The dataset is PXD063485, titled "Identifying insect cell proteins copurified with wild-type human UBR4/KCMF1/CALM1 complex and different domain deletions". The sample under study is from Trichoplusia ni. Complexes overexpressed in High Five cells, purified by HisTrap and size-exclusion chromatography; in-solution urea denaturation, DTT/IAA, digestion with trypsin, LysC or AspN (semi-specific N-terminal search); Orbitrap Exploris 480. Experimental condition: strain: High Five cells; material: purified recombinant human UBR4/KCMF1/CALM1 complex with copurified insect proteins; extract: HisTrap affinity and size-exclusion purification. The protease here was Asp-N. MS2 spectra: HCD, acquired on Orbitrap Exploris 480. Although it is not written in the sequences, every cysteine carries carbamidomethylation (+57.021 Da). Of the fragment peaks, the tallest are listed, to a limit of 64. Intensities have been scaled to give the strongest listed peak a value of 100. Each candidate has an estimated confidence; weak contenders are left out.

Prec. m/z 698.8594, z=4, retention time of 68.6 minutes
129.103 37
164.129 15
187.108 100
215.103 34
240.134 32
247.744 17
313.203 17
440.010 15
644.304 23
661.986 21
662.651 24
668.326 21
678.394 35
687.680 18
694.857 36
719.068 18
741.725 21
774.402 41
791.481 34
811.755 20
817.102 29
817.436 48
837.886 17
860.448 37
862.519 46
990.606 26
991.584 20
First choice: DVEKGTLEREYCGHQKAITALAFR [probable]
Mods: only the fixed ones; Chemical formula: C121H194N36O38S; Precursor mass error: +0.3 ppm; Share of listed intensity explained: 54%; Bond coverage: 8 of 23; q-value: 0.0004; Source protein: Target of rapamycin complex subunit lst8 (LOC113501701, A0A7E5WE25); Protein positions: 287-310; Species: Trichoplusia ni; Order taken from the database: D1-V2, G5-H14, T19-R24
Identified fragments: a(2)+ at 187.108, b(2)+ at 215.103, b(16)+++ at 644.304, y(6)+ at 678.394, y(20)+++ at 774.402, y(7)+ at 791.481, y(21)+++ at 817.102, y(21)+++ iso1 at 817.436, b(14)++ at 837.886, y(8)+ at 862.519, y(9)+ at 990.606